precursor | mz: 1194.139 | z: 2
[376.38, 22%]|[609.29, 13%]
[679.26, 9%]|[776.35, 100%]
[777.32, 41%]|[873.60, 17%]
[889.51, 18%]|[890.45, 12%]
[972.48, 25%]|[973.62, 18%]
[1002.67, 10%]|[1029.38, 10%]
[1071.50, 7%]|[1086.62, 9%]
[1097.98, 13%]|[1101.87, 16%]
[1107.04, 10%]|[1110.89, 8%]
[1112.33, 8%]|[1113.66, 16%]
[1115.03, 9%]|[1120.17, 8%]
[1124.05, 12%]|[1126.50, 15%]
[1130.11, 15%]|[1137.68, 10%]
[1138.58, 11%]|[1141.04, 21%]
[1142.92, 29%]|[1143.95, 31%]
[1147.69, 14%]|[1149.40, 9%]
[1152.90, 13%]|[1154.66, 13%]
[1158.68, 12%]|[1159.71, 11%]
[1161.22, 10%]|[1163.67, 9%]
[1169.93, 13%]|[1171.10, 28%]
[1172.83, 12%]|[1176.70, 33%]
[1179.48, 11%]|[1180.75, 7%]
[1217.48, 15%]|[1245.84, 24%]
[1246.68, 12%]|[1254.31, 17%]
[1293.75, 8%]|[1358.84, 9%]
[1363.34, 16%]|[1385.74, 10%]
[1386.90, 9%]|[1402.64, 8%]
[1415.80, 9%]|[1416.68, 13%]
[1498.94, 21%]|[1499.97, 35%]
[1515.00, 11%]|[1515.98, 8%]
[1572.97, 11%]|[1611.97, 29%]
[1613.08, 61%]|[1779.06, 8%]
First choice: [+229.1629]-TYDTYVGIGWLIPGMDK[+229.1629], firm
Formula: C106[13C]8H173N21[15N]2O30S
Explained intensity: 41%
Bonds covered: 10 of 16
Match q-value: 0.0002
Source protein: Peptidyl-prolyl cis-trans isomerase FKBP9 (FKBP9, O95302)
Residues: 192-208
Organism: Homo sapiens
Ions assigned:
- y1+, 376.38
- b3+, 609.29
- y4+, 679.26
- y5+, 776.35
- y5+ M+1, 777.32
- b5+, 873.60
- y6+, 889.51
- y6+ M+1, 890.45
- b6+, 972.48
- b6+ M+1, 973.62
- y7+, 1002.67
- y16++ or b7+, 1029.38
- y9+, 1245.84
- y9+ M+1, 1246.68
- y10+, 1358.84
- b10+, 1385.74
- b10+ M+1, 1386.90
- y11+, 1415.80
- b11+, 1498.94
- y12+, 1515.00
- y12+ M+1, 1515.98
- b12+, 1611.97
- y14+, 1779.06

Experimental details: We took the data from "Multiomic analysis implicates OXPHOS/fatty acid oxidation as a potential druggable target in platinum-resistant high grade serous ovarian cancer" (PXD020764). Species: Homo sapiens. Conditions of this sample: material: cells; health: high grade serous ovarian cancer; extract: acetyl-lysine peptide enrichment (acetylome); multiplexed conditions: cell line pairs (platinum-sensitive and resistant), carboplatin 8 h, 24 h or vehicle, plus bridge channel. The protease used was trypsin. Measured on Orbitrap Fusion (CID). Fragment m/z values are accurate only to about 0.5.